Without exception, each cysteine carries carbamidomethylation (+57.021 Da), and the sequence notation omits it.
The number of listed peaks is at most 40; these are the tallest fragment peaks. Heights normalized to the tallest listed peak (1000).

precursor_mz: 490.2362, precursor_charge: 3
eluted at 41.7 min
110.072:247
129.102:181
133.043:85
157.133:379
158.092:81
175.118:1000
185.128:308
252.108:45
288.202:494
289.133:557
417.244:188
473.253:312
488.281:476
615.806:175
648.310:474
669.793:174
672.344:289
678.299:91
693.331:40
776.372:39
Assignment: LANHEQQCAELR (confidence 99%)
Modifications: only the fixed ones
Monoisotopic mass: 1467.6889 Da
Intensity explained: 72%
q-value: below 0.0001
Taxon: Pseudomonas putida
Order not shown by the fragments: L1-A2, N3-Q6
Explained peaks:
110.072:247 = immonium H
129.102:181 = n/a
133.043:85 = immonium C(cam)
157.133:379 = a2
158.092:81 = y1-NH3
175.118:1000 = y1
185.128:308 = b2
252.108:45 = int NH
288.202:494 = y2
289.133:557 = n/a
417.244:188 = y3
473.253:312 = n/a
488.281:476 = y4
615.806:175 = n/a
648.310:474 = y5
669.793:174 = y11-NH3 2+
672.344:289 = n/a
678.299:91 = n/a
693.331:40 = b6
776.372:39 = y6

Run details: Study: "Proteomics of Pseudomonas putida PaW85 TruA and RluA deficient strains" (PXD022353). The sample under study is from Pseudomonas putida KT2440. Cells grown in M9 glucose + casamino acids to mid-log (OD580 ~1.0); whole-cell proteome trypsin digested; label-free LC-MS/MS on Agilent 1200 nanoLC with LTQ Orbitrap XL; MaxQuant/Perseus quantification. Recorded for this sample: strain: PaW85 (KT2440 isogenic); material: whole cells; genotype: rluA deletion; medium: M9 glucose + casamino acids; time: mid-log phase. enzyme=trypsin. The measurements were made on LTQ Orbitrap XL.